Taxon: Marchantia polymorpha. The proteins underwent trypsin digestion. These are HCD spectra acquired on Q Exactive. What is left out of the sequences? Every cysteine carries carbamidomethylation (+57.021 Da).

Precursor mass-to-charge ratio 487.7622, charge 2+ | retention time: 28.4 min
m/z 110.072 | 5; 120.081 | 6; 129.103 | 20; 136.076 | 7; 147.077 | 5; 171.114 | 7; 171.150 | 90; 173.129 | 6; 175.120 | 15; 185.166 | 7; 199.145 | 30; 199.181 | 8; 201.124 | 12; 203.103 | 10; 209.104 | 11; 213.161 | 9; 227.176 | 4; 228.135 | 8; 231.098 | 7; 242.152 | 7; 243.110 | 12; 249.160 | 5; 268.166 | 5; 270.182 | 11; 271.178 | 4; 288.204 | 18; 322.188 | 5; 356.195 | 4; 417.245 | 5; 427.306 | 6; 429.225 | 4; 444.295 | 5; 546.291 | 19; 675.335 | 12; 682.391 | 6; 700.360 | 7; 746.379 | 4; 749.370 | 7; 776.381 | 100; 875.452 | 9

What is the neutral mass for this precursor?
973.510 Da = 2 × (m/z − 1.00728).

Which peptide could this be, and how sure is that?
* VVTEEEIR, confident

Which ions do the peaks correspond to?
776.381: y6; 171.150: a2; 199.145: b2; 546.291: y4; 288.204: y2; 175.120: y1; 201.124: internal VT; 675.335: y5; 203.103: internal TE-CO; 875.452: y7; 231.098: internal TE; 173.129: internal VT-CO; 417.245: y3; 429.225: y7-H2O²⁺; 271.178: y2-NH3

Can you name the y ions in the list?
y1, y2, y3, y4, y5, y6 and y7.

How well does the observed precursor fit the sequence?
theoretical_mz=487.7613; error=+1.9 ppm.

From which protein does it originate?
CYTH domain-containing protein (AXG93_879s1020, A0A176WUE6), residues 259 to 266.